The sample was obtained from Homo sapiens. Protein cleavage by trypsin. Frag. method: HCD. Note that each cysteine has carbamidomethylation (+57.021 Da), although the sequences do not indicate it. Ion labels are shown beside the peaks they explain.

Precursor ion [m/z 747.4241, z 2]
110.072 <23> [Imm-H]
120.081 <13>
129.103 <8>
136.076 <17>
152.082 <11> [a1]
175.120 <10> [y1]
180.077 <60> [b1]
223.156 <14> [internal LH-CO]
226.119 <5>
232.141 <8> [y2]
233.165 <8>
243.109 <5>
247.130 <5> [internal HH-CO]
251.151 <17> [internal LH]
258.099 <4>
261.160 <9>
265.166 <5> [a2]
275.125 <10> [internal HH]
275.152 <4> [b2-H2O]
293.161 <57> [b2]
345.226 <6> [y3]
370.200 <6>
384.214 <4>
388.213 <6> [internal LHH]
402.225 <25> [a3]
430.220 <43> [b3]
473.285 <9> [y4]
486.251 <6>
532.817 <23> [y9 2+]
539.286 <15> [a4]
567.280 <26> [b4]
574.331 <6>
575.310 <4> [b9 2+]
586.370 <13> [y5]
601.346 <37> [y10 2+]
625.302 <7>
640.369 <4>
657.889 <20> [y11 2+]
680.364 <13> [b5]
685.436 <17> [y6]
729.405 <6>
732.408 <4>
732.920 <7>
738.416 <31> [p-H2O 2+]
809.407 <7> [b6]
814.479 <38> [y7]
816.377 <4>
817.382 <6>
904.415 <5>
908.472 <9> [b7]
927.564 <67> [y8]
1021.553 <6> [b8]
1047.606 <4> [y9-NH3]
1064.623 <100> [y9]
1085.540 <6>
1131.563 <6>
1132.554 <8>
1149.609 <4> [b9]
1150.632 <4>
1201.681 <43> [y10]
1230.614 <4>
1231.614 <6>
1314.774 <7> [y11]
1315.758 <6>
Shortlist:
1) (ac)-HLHHLEVLQLGR (99%)
Mass error: +4.9 ppm
Explained intensity: 82%